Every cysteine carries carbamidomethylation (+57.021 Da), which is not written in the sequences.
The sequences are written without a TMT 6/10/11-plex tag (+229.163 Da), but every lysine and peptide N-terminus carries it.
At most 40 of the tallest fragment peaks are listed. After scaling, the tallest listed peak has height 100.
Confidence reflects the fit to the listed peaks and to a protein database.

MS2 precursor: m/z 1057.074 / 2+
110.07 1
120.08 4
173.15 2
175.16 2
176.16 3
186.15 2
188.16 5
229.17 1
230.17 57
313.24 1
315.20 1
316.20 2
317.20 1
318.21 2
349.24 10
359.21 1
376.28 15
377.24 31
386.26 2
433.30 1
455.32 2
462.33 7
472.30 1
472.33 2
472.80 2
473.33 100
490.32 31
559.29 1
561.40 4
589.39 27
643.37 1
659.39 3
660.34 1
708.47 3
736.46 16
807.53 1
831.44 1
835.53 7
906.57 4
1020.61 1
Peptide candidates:
#1 FLVFVANFDENDPK | secure
Modifications: only the fixed ones; Monoisotopic mass: 2112.1297 Da; Intensity explained: 89%; Backbone bonds with an ion: 10 of 13; Order not fixed by the main ion series: F8-D9, E10-D12
Fragment matches: 376.28 is y1 | 473.33 is y2 | 831.44 is y5 | 377.24 is b1 | 490.32 is b2 | 589.39 is b3 | 736.46 is b4 | 835.53 is b5 | 906.57 is b6 | 1020.61 is b7 | 455.32 is y2-H2O | 349.24 is a1 | 462.33 is a2 | 561.40 is a3 | 708.47 is a4 | 807.53 is a5 | 120.08 is imm F | 230.17 is cleaved tag

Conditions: Species: Mus musculus. Sample conditions: strain: C57BL/6 background; material: tibialis anterior muscle; health: mixed: healthy and Duchenne muscular dystrophy models; multiplexed genotypes: wild type, mdx, mdx52 (3 mice each); fraction: IEF fraction 25. Peptides were generated by digestion with trypsin. Peptides were fragmented with HCD and the spectra were recorded on Q Exactive.